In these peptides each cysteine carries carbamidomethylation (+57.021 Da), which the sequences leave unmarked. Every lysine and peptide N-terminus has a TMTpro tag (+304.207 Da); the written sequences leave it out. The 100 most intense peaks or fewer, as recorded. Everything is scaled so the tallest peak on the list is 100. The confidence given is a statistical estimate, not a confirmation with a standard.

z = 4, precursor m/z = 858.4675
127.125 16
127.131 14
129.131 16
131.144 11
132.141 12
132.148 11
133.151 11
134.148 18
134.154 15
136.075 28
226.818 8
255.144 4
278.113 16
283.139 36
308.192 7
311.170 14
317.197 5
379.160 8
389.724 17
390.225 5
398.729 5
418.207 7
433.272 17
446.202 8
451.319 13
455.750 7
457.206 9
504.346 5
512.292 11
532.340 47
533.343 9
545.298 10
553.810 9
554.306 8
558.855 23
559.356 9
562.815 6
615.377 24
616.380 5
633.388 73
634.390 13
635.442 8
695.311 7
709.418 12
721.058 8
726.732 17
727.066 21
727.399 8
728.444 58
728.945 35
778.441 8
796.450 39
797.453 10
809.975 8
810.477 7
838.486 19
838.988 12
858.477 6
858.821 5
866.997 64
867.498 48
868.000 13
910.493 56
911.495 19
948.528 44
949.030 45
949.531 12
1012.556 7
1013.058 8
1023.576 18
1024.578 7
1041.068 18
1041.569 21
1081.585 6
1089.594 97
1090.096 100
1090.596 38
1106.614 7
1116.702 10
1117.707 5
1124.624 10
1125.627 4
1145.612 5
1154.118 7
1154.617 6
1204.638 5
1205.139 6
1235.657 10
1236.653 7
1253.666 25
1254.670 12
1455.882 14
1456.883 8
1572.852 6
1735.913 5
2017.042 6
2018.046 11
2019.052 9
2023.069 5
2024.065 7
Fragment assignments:
127.125: reporter
127.131: reporter
129.131: reporter
131.144: reporter
132.141: reporter
132.148: reporter
133.151: reporter
134.148: reporter
134.154: reporter
136.075: imm Y
278.113: YN internal
283.139: PGQ internal
379.160: TYN internal
433.272: b2+
446.202: PGQY internal
451.319: y1+
504.346: a3+
532.340: b3+
533.343: b3+ M+1
558.855: y7++
559.356: y7++ M+1
615.377: b4-H2O+
616.380: b4-H2O+ M+1
633.388: b4+
634.390: b4+ M+1
635.442: y3+
726.732: y17+++
727.066: y17+++ M+1
727.399: y17+++ M+2
728.444: y10++
728.945: y10++ M+1
778.441: b5-H2O+
796.450: b5+
797.453: b5+ M+1
809.975: y11++
810.477: y11++ M+1
838.486: y12++
838.988: y12++ M+1
866.997: y13++
867.498: y13++ M+1
868.000: y13++ M+2
910.493: b6+
911.495: b6+ M+1
948.528: y14++
949.030: y14++ M+1
949.531: y14++ M+2
1012.556: y15++
1013.058: y15++ M+1
1023.576: b7+
1024.578: b7+ M+1
1041.068: y16++
1041.569: y16++ M+1
1089.594: y17++
1090.096: y17++ M+1
1090.596: y17++ M+2
1106.614: b8-H2O+
1116.702: y7+
1117.707: y7+ M+1
1124.624: b8+
1125.627: b8+ M+1
1154.118: y18++
1154.617: y18++ M+1
1204.638: y19++
1205.139: y19++ M+1
1235.657: b9-H2O+
1236.653: b9-H2O+ M+1
1253.666: b9+
1254.670: b9+ M+1
1455.882: y10+
1456.883: y10+ M+1
Possible peptides:
- GAVTYNLTEPGQYGGYPLEPLRDALK | high, 99%
Mods: only the fixed ones; Elemental formula: C144[13C]14H246N34[15N]4O46; Calculated mass: 3429.8430 Da; Precursor mass error: -0.6 ppm; Share of listed intensity explained: 86%; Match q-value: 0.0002; Source protein: UDP-3-O-acylglucosamine N-acyltransferase (lpxD, Q6MPA8); Location: 303-328; Species: Bdellovibrio bacteriovorus; Measured neutral mass: 3429.841 Da

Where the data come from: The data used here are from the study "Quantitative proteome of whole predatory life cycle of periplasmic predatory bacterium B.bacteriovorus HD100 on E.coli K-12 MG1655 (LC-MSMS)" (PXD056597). Source species: Bdellovibrio bacteriovorus HD100. Recorded for this sample: strain: HD100 and K-12 MG1655; material: cell pellet; genotype: wild type; medium: Ca/HEPES buffer. Digestion of the proteins employed trypsin. MS/MS acquired on Orbitrap Fusion Lumos.